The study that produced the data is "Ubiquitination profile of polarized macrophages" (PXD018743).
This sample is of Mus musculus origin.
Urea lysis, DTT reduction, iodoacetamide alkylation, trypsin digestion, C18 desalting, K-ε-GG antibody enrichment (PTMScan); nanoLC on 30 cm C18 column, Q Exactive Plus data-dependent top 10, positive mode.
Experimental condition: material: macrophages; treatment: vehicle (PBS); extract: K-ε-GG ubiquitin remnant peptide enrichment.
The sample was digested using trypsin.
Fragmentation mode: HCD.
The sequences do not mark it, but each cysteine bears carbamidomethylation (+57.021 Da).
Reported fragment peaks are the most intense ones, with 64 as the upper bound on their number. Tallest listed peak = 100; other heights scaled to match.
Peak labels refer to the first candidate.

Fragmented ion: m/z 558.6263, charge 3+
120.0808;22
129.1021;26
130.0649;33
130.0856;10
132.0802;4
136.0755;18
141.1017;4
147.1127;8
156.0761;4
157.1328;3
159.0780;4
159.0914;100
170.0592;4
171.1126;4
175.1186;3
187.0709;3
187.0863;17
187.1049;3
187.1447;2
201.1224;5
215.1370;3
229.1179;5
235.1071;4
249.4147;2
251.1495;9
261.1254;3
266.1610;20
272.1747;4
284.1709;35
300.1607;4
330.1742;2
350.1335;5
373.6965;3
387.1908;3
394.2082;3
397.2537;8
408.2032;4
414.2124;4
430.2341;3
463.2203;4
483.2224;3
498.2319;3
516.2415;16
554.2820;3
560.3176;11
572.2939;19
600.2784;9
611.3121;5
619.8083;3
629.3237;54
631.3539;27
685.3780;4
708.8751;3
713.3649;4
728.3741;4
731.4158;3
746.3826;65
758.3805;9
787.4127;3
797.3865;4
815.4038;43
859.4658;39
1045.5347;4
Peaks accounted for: y(1) +K = 147.1127; y(2) +H = 284.1709; y(3) +L = 397.2537; y(4) +Y = 560.3176; y(5) +A = 631.3539; y(6) +D = 746.3826; y(6)^2+ = 373.6965; y(7) +L = 859.4658; y(7)^2+ = 430.2341; y(8) +W = 1045.5347; b(2) +K[+114.0429]S = 330.1742; b(4) +GE = 516.2415; b(5) +L = 629.3237; b(6) +W = 815.4038; b(6)^2+ = 408.2032; y(1)-18 = 129.1021; y(1)-17 = 130.0856; y(2)-18 = 266.1610; y(6)-18 = 728.3741; b(4)-18 = 498.2319; b(5)-18 = 611.3121; b(6)-18 = 797.3865; a(6) = 787.4127; int(GE) = 187.0709; int(LD-28) = 201.1224; int(LD) = 229.1179; int(AY) = 235.1071; int(LH) = 251.1495; int(DAY) = 350.1335; int(YLH) = 414.2124; int(LDAY) = 463.2203; imm Y = 136.0755; imm W = 159.0914
Candidates:
  K[+114.0429]SGELWLDAYLHK - 0.99
Modified residues: a diglycine remnant of ubiquitin on K1
Monoisotopic mass: 1672.8573 Da
Precursor error: -0.1 ppm
Bonds covered: 10 of 12
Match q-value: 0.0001
Protein: Acyl-CoA 6-desaturase (Fads2, Q9Z0R9)
Residues: 432-444